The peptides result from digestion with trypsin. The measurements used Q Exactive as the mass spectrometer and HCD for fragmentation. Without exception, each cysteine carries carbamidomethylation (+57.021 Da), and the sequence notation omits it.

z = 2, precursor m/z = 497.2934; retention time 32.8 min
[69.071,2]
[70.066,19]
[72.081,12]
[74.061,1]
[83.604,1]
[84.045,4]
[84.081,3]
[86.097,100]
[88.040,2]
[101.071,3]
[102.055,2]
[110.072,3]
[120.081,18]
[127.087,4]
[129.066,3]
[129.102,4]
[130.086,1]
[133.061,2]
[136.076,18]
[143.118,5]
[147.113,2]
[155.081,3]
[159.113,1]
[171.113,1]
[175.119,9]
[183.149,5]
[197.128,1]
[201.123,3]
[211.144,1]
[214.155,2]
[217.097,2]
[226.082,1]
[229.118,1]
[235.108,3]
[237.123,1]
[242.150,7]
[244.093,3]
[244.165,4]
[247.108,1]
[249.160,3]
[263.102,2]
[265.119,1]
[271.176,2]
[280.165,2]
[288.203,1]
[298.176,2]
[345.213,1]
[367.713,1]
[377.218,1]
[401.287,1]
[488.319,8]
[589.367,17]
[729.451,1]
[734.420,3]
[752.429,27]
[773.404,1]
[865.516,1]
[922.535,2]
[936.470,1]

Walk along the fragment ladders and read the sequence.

Precursor m/z 497.2934 at 2+ works out to 992.572 Da neutral mass.

Series: y; read from: C-terminus; start: water plus a proton (19.018):
y1 175.119: +156.101 = R
y2 288.203: +113.084 = L/I
y3 401.287: +113.084 = L/I
y4 488.319: +87.032 = S
y5 589.367: +101.048 = T
y6 752.429: +163.062 = Y
y7 865.516: +113.087 = L/I
y8 922.535: +57.019 = G
Last y ion to whole peptide (MH+): 71.04 = A

Series: b; read from: N-terminus; start: a proton (1.007):
b? 129.066: +128.059 = a gap that may be Q, or A + G (this step gives no order)
b? 242.150: +113.084 = L/I

The match is AGIYTSLIR (calculated mass 992.565 Da). Note that the steps do not separate L from I.

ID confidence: 0.99
Annotation:
- Imm-T, 74.061
- Imm-L/I, 86.097
- a2, 101.071
- b2, 129.066
- Imm-Y, 136.076
- int GI-CO, 143.118
- int GI, 171.113
- y1, 175.119
- int SL, 201.123
- a3, 214.155
- int YT-CO, 237.123
- b3, 242.150
- int YT-H2O, 247.108
- int YT, 265.119
- y2-NH3, 271.176
- y2, 288.203
- y6-H2O^2, 367.713
- y3, 401.287
- y4, 488.319
- y5, 589.367
- y6-H2O, 734.420
- y6, 752.429
- y7, 865.516
- y8, 922.535